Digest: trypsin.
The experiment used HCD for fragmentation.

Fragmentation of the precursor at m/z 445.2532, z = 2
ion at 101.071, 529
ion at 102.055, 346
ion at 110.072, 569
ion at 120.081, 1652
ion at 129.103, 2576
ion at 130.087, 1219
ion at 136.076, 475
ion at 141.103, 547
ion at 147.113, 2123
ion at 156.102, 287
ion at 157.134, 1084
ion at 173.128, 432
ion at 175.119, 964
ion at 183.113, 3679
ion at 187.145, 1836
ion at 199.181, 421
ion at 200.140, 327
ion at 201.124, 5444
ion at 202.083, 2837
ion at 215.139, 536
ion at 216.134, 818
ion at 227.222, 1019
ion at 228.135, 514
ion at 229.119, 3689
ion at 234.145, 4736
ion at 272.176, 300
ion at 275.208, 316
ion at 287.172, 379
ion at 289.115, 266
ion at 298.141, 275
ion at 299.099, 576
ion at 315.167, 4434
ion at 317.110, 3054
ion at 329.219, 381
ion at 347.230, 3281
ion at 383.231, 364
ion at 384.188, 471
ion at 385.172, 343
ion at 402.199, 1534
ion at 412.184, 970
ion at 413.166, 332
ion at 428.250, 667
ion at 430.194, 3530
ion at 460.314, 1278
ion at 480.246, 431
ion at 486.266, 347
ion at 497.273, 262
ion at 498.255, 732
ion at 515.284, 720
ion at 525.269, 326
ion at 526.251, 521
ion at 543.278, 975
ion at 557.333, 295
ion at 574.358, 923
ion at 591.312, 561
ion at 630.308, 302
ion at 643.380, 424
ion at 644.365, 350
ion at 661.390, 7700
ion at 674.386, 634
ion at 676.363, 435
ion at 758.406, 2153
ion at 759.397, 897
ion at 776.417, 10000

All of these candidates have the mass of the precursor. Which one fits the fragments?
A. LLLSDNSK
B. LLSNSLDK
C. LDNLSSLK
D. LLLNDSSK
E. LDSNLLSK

Best fit: E

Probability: 0.99
Fragment matches:
776.417 → y7
661.390 → y6
201.124 → a2
234.145 → y2
315.167 → int. SNL
229.119 → b2
430.194 → b4
347.230 → y3
317.110 → int. DSN
202.083 → int. SN
129.103 → y1-H2O
758.406 → y7-H2O
147.113 → y1
402.199 → a4
460.314 → y4
130.087 → y1-NH3
543.278 → b5
412.184 → b4-H2O
574.358 → y5
759.397 → y7-NH3
216.134 → y2-H2O
515.284 → a5
428.250 → int. SNLL
299.099 → int. DSN-H2O
526.251 → b5-NH3
228.135 → int. NL
643.380 → y6-H2O
329.219 → y3-H2O
644.365 → y6-NH3
413.166 → b4-NH3
200.140 → int. NL-CO
525.269 → b5-H2O
557.333 → y5-NH3
298.141 → b3-H2O